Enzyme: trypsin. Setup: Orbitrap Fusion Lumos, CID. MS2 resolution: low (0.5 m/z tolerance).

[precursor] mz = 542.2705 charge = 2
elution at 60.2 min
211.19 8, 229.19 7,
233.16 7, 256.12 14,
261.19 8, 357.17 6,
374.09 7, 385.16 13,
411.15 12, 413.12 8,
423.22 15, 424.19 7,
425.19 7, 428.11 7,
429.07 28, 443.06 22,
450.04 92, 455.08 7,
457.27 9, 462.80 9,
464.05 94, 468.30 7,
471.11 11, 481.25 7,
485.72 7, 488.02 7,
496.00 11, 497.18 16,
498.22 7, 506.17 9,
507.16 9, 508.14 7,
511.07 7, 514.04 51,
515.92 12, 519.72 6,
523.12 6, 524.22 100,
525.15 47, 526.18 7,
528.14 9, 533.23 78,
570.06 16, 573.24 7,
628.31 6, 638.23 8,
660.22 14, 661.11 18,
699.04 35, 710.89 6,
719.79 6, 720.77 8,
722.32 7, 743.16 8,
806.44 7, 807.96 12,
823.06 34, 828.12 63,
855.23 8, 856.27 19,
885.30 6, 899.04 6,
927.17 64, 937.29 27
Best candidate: GVVEEFFEK - 99%
PTMs: none | Elemental formula: C51H74N10O16 | Calculated mass: 1082.5284 Da | Error: -1.8 ppm | Share of listed intensity explained: 42% | Bond coverage: 6 of 8 | Precursor neutral mass: 1082.526 Da
Fragment ions:
464.05 y7++
533.23 precursor-H2O++
927.17 y7
828.12 y6
514.04 b5
699.04 y5
937.29 b8
661.11 b6
570.06 y4
423.22 y3
256.12 b3
385.16 b4
496.00 b5-H2O